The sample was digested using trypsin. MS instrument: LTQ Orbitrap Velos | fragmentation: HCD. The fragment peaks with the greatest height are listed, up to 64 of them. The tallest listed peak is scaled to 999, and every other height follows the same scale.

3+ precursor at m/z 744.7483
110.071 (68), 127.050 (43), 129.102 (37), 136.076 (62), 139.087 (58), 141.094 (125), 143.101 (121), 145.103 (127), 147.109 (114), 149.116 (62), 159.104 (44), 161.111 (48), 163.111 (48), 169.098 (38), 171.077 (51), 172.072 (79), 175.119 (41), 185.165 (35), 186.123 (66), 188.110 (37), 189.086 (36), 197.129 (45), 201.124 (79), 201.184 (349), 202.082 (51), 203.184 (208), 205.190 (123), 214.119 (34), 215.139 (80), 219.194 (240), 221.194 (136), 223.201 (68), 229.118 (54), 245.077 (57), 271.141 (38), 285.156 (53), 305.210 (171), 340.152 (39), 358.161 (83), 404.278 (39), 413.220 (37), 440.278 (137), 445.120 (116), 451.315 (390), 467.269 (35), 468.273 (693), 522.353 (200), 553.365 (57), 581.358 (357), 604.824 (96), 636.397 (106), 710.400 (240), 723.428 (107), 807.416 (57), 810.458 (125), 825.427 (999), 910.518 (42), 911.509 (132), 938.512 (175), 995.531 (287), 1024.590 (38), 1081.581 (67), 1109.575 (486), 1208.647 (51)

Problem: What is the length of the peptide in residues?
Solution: A total of 15 residues.

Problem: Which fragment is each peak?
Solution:
m/z 451.315: y1 +K(+304.21)
m/z 522.353: y2 +A
m/z 636.397: y3 +N
m/z 723.428: y4 +S
m/z 810.458: y5 +S
m/z 911.509: y6 +T
m/z 1024.590: y7 +L
m/z 468.273: b1 +(+304.21)-Y
m/z 581.358: b2 +L
m/z 710.400: b3 +E
m/z 825.427: b4 +D
m/z 938.512: b5 +L
m/z 995.531: b6 +G
m/z 1109.575: b7 +N
m/z 1208.647: b8 +V
m/z 807.416: b4-18
m/z 440.278: a1
m/z 553.365: a2
m/z 910.518: a5
m/z 1081.581: a7
m/z 171.077: internal-TS-18
m/z 172.072: internal-GN
m/z 186.123: internal-NV-28
m/z 189.086: internal-TS
m/z 197.129: internal-LT-18
m/z 201.124: internal-DL-28
m/z 202.082: internal-SN
m/z 214.119: internal-NV
m/z 215.139: internal-LT
m/z 229.118: internal-DL
m/z 245.077: internal-ED
m/z 271.141: internal-GNV
m/z 285.156: internal-LGN
m/z 340.152: internal-LED-18
m/z 358.161: internal-LED
m/z 136.076: immonium Y
m/z 305.210: intact tag

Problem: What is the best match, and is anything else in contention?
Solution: (+304.21)-YLEDLGNVLTSSNAK(+304.21)
Match confidence: 99%

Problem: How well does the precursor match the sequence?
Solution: -1.3 ppm, based on a calculated m/z of 744.7492.

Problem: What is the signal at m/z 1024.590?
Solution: What appears at m/z 1024.590 is y7, namely the last 7 residues (LTSSNAK), charge 1+.

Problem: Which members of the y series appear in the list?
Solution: y1, y2, y3, y4, y5, y6 and y7.

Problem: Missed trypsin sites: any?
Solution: Zero missed sites.